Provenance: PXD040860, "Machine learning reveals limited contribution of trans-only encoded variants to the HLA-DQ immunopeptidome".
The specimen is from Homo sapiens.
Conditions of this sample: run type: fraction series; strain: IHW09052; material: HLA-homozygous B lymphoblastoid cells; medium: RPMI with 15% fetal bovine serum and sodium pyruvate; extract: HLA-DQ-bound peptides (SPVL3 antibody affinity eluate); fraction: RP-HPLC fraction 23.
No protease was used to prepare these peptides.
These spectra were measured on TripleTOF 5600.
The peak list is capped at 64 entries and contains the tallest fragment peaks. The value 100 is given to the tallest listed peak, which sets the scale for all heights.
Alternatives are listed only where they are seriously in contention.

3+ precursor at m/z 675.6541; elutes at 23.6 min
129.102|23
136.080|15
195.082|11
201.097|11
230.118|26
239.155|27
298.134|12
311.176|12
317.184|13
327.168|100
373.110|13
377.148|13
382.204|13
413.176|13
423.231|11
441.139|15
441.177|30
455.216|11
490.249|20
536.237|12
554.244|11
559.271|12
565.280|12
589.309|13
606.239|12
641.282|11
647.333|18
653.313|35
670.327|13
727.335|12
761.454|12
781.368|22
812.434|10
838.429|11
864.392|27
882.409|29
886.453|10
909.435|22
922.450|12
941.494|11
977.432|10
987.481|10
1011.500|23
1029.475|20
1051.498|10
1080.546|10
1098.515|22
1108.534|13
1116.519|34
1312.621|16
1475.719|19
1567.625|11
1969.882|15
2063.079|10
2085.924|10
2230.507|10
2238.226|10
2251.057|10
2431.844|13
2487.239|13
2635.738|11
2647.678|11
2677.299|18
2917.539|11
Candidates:
1) [Acetyl]-M[Oxidation]NHIVQTFSPVNSGQPPN	0.95
Modified residues: acetylation on the N-terminus and oxidation on M1; Calculated mass: 2023.9422 Da; Precursor error: -0.8 ppm; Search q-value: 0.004; Source protein: Interferon-induced transmembrane protein 2 (IFITM2, Q01629); Taxon: Homo sapiens; Measured neutral mass: 2023.940 Da; Stretches of unproven order: M1-I4, P10-V11, N12-G14, P17-N18
Assigned peaks: y2 (230.118), y3 (327.168), y4 (455.216), b4-H2O (536.237), b4 (554.244), b5-CH4SO (589.309), b5 (653.313), b6 (781.368), b7-H2O (864.392), b7 (882.409), y9 (909.435), b8 (1029.475), b9-H2O (1098.515), b9 (1116.519), b11 (1312.621)